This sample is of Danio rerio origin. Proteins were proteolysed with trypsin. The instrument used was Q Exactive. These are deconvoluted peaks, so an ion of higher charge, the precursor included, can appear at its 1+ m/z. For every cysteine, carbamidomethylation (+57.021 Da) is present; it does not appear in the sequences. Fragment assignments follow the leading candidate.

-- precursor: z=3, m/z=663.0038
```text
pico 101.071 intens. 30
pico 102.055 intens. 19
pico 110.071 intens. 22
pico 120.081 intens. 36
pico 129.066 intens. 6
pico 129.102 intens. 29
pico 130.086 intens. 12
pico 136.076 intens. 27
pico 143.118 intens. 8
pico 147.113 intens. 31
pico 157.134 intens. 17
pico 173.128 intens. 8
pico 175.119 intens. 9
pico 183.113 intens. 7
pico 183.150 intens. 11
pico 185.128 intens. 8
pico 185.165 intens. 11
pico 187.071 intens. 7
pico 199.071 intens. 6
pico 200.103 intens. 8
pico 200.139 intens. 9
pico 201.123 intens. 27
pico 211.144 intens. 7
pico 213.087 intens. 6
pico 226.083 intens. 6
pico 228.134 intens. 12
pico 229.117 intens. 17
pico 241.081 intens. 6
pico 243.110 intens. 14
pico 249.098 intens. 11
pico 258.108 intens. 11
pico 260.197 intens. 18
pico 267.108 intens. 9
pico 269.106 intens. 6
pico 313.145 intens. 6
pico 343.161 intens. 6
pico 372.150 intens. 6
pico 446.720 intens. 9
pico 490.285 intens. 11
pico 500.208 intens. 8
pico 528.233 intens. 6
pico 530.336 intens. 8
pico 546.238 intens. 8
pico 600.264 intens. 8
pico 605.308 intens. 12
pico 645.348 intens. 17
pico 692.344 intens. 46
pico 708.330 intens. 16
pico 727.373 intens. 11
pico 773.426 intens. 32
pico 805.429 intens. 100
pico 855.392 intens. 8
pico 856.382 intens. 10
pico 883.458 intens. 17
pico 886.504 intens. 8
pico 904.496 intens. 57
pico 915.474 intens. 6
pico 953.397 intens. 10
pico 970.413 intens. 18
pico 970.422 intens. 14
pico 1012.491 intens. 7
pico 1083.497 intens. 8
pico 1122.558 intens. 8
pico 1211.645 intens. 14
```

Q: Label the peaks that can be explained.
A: imm Q = 101.071 | imm E = 102.055 | int GA = 129.066 | y1-H2O = 129.102 | y1-NH3 = 130.086 | y1 = 147.113 | int EG = 187.071 | int AQ = 200.103 | int NL-CO = 200.139 | a2 = 201.123 | int NL = 228.134 | b2 = 229.117 | int NQ = 243.110 | int QE = 258.108 | y2 = 260.197 | b3 = 343.161 | int ENQ = 372.150 | y4 = 490.285 | b5 = 600.264 | y5 = 605.308 | y6 = 692.344 | y7 = 805.429 | b8 = 856.382 | y8 = 904.496 | b9-NH3 = 953.397 | b9 = 970.422 | b10 = 1083.497

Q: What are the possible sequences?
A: VENQEGAQNLVISDTELK
Probability correct: 99%
Competing matches: none

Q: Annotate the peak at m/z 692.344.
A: Peak m/z 692.344 -> y6: the last 6 residues (SDTELK), charge 1+.

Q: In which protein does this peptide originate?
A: Adenylyl cyclase-associated protein (cap1, Q6YBS2), residues 319 to 336.

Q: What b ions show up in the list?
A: b2, b3, b5, b8, b9 and b10.

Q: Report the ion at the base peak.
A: The identity of the m/z 805.429 peak is y7: the last 7 residues (ISDTELK), charge 1+.